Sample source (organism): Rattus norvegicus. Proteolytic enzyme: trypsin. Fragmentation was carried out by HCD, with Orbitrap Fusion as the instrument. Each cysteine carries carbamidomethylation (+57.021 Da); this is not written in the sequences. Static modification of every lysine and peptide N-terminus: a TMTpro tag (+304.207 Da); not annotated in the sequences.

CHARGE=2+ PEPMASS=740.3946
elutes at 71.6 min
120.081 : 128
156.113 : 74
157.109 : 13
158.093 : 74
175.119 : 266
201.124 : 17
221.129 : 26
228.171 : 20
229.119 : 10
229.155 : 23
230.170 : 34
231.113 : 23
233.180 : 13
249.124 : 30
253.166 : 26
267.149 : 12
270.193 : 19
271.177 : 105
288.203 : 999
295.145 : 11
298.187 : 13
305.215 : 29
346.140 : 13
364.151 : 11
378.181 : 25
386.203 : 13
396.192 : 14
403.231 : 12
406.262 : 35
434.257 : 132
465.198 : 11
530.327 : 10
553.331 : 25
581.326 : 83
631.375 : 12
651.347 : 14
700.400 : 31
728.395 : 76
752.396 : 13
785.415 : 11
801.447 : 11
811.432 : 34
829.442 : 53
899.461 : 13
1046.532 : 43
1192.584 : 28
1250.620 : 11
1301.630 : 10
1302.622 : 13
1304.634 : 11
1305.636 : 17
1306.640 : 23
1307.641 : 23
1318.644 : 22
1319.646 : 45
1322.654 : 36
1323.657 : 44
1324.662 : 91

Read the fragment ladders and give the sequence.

The precursor has m/z 740.3946 and charge 2+, which gives a neutral mass of 1478.775 Da.

The y series goes from the C-terminus, and its starting value is water plus a proton (19.018):
y1 175.119: +156.101 = R
y2 288.203: +113.084 = L/I
y3 403.231: +115.028 = D
y5 651.347: +248.116 = a gap, perhaps F + T
y6 752.396: +101.049 = T
y7 899.461: +147.065 = F
y8 1046.532: +147.071 = F
How far from the last y ion to MH+? 433.25 = E with the terminal +304.21

b series (read from the N-terminus; start 1.007, a proton):
b1 434.257: +433.250 = E with the terminal +304.21
b2 581.326: +147.069 = F
b3 728.395: +147.069 = F
b4 829.442: +101.047 = T
b? 1192.584: +363.142 = an unresolved gap
The gap from the last b ion to the whole peptide (MH+, less water) is 269.19, which corresponds to a gap, perhaps L/I + R

Putting the steps together: EFFT<248.116>DLR. This is not a full sequence. I and L are not distinguished.

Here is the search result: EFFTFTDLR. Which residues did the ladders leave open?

Gap 248.116 -> FT (248.116)
Total: 1478.773 Da calculated, 1478.775 Da from the precursor.

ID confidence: 99%
Fragment ions: imm F 120.081; y1-H2O 157.109; y1-NH3 158.093; y1 175.119; DL-CO internal 201.124; FT-CO internal 221.129; DL internal 229.119; FT-H2O internal 231.113; FT internal 249.124; FF-CO internal 267.149; y2-H2O 270.193; y2-NH3 271.177; y2 288.203; FF internal 295.145; whole tag 305.215; FTD-H2O internal 346.140; FTD internal 364.151; FFT-H2O internal 378.181; y3-NH3 386.203; FFT internal 396.192; y3 403.231; a1 406.262; b1 434.257; TFTD internal 465.198; a2 553.331; b2 581.326; y5 651.347; a3 700.400; b3 728.395; y6 752.396; a4 801.447; b4-H2O 811.432; b4 829.442; y7 899.461; y8 1046.532; b7 1192.584